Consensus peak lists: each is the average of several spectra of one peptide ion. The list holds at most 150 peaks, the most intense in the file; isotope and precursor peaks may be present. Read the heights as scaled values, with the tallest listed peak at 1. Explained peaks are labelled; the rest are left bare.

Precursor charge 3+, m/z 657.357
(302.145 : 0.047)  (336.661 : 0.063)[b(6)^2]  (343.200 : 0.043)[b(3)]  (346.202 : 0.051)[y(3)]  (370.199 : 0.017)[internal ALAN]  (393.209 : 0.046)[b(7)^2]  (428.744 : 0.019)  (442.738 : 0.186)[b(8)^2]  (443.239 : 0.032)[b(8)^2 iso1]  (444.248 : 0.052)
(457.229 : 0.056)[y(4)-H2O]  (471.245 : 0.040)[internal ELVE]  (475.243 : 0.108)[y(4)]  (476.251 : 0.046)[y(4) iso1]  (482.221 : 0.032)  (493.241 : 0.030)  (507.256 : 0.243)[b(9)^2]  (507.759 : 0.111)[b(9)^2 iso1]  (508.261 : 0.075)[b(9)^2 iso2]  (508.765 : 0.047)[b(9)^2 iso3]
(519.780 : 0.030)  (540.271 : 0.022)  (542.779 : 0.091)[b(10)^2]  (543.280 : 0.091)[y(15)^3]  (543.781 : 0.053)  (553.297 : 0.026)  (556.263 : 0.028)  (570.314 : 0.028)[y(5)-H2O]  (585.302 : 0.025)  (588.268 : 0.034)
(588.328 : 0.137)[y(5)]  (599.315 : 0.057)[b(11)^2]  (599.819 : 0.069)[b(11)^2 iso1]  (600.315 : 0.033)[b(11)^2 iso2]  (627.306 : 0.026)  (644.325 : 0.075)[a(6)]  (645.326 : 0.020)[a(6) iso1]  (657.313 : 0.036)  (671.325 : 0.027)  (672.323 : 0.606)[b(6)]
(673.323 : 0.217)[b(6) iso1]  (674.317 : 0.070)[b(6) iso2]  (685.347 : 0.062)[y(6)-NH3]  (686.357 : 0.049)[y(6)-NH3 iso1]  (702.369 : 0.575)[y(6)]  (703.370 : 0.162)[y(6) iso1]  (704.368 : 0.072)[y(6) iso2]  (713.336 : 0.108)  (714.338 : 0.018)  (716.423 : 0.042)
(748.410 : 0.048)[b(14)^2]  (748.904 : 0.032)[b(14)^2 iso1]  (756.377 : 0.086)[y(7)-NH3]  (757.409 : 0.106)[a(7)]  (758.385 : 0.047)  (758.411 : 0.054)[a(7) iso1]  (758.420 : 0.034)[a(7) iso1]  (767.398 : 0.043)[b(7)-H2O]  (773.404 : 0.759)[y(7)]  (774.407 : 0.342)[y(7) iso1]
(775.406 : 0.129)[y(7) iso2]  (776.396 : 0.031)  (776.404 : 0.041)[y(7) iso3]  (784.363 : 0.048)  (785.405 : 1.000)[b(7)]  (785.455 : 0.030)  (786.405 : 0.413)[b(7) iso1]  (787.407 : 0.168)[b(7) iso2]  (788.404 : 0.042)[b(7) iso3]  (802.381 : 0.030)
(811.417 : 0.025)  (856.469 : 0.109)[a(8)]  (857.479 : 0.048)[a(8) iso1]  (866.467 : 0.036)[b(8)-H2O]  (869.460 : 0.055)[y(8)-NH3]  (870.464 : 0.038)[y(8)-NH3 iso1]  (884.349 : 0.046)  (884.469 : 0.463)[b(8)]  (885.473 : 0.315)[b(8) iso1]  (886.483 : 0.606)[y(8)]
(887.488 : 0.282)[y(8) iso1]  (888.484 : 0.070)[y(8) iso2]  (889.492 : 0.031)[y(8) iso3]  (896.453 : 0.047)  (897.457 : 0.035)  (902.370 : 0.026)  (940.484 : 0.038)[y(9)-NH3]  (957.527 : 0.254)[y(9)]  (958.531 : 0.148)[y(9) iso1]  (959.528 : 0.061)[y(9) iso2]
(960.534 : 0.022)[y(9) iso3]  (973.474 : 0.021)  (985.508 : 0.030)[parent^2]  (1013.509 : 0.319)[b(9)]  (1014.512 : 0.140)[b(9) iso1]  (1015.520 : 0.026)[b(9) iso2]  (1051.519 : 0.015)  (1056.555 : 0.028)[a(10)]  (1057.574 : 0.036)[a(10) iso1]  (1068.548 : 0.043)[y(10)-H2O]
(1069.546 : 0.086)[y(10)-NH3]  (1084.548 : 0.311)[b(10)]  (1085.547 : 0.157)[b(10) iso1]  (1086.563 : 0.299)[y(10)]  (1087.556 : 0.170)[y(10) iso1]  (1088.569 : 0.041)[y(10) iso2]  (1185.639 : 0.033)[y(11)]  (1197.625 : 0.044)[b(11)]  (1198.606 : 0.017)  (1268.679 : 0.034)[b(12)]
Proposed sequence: SRVEAELVEALANLEAQK, 0.99
Chemical formula: C84H144N24O30 | Share of listed intensity explained: 91%

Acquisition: Sample source (organism): Zea mays. Fragment ions were generated by CID.